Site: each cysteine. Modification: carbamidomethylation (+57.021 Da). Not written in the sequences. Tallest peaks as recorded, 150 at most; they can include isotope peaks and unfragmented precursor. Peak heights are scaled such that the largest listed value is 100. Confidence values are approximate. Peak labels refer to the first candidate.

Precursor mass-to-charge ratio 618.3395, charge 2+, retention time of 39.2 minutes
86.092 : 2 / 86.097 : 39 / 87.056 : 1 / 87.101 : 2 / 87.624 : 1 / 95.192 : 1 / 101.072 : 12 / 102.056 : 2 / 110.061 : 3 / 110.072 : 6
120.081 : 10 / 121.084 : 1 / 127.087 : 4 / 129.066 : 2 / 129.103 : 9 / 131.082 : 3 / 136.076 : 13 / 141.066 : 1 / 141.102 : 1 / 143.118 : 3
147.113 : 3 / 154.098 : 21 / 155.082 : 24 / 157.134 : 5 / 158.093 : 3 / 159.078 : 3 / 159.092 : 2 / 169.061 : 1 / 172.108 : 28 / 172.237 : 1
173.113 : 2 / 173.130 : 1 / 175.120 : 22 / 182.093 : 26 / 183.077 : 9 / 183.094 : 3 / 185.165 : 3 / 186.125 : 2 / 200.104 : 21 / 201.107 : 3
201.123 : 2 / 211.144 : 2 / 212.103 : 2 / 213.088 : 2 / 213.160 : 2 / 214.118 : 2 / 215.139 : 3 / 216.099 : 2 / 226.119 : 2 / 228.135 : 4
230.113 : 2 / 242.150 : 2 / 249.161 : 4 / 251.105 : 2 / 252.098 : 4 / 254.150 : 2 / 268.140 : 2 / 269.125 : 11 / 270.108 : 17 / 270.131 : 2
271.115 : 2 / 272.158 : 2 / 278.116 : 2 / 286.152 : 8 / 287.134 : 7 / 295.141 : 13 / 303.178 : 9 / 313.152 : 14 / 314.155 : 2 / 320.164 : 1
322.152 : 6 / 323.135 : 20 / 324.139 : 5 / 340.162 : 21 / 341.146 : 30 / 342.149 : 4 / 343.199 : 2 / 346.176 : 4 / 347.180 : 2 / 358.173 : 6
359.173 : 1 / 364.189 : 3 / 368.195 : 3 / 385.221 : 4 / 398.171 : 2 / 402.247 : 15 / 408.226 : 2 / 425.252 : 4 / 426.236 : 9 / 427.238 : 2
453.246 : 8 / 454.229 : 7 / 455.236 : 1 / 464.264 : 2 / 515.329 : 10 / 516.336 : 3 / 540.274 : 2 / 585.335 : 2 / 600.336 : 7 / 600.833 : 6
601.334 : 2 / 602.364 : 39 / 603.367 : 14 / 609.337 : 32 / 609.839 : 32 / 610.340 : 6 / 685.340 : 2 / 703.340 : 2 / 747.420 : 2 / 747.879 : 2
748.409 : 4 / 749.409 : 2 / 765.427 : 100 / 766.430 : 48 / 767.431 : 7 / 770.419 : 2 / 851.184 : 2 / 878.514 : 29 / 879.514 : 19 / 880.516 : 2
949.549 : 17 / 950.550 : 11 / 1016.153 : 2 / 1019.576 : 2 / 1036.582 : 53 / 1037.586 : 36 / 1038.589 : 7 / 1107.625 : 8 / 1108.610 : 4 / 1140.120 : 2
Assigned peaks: 86.097 imm L/I; 87.101 imm L/I 13C; 101.072 a1; 131.082 internal-AS-CO; 136.076 imm Y; 141.066 internal-AS-H2O; 158.093 y1-NH3; 159.078 internal-AS; 172.108 a2; 173.113 a2 13C; 173.130 internal-SI-CO; 175.120 y1; 182.093 b2-H2O; 183.077 b2-NH3; 183.094 b2-H2O 13C; 185.165 internal-IV-CO; 200.104 b2; 201.107 b2 13C; 201.123 internal-SI; 212.103 internal-ASA-H2O; 213.160 internal-IV; 228.135 internal-VQ; 230.113 internal-ASA; 251.105 internal-YS; 269.125 b3-H2O; 270.108 b3-NH3; 270.131 b3-H2O 13C; 286.152 y2-NH3; 287.134 b3; 303.178 y2; 340.162 b4-H2O; 341.146 b4-NH3; 342.149 b4-NH3 13C; 343.199 internal-ASAI; 346.176 internal-IYS-H2O; 347.180 internal-IYS-H2O 13C; 358.173 b4; 359.173 b4 13C; 364.189 internal-IYS; 385.221 y3-NH3; 402.247 y3; 453.246 b5-H2O; 454.229 b5-NH3; 455.236 b5-NH3 13C; 515.329 y4; 516.336 y4 13C; 585.335 y5-NH3; 602.364 y5; 603.367 y5 13C; 609.337 prec-H2O++; 609.839 prec-H2O++ 13C; 610.340 prec-H2O++ 13C2; 703.340 b7-H2O; 747.420 y6-H2O; 765.427 y6; 766.430 y6 13C; 767.431 y6 13C2; 878.514 y7; 879.514 y7 13C; 880.516 y7 13C2; 949.549 y8; 950.550 y8 13C; 1036.582 y9; 1037.586 y9 13C; 1038.589 y9 13C2; 1107.625 y10
Sequences that fit:
* QASAIYSIVQR [99%]
Modifications: none | Precursor mass error: -2.1 ppm | Share of listed intensity explained: 77% | Bonds covered: 10 of 10 | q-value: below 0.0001 | Stretches of unproven order: none

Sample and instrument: Source species: Fusarium graminearum. Sample details: extract: stress granule-enriched fraction. The sample was digested using trypsin. Tandem mass spectra were obtained on Q Exactive.